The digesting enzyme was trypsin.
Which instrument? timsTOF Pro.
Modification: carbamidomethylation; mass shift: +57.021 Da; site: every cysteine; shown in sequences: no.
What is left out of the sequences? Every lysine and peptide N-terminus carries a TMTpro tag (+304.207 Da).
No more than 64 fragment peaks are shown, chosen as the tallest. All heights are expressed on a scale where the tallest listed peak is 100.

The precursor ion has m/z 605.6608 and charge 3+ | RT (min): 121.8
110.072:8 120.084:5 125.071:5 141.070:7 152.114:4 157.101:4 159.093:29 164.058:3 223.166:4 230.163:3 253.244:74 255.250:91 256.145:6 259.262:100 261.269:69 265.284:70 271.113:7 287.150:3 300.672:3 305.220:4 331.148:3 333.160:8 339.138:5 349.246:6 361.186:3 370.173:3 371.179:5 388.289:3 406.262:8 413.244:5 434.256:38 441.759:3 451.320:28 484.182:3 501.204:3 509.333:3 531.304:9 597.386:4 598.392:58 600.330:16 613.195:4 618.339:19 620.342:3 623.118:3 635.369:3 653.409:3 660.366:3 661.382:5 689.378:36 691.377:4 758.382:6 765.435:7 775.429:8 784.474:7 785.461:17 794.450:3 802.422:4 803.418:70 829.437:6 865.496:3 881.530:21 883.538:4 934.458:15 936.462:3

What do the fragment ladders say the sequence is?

The precursor ion at m/z 605.6608 carries charge 3+, so its neutral mass is 1813.961 Da.

y ions: C-terminus first, starting mass water plus a proton (19.018):
y1 451.320: +432.302 = K(+304.21)
y2 598.392: +147.072 = F
y3 784.474: +186.082 = W
y4 881.530: +97.056 = P
What remains between the final y ion and the whole peptide (MH+)? 933.44 = residues not identified by this step

b ladder (N-terminus first), start = proton (1.007):
b1 434.256: +433.249 = E with the terminal +304.21
b2 531.304: +97.048 = P
b3 618.339: +87.035 = S
b4 689.378: +71.039 = A
b5 803.418: +114.040 = N
b6 934.458: +131.040 = M

Matched peptide: EPSANMPWFK. Calculated mass: 1813.968 Da.

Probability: 0.99
Peak annotations: 803.418 b5, 598.392 y2, 434.256 b1, 689.378 b4, 159.093 imm W, 451.320 y1, 881.530 y4, 618.339 b3, 600.330 b3-H2O, 934.458 b6, 531.304 b2, 775.429 a5, 406.262 a1, 784.474 y3, 661.382 a4, 691.377 y9^2, 370.173 int. PSAN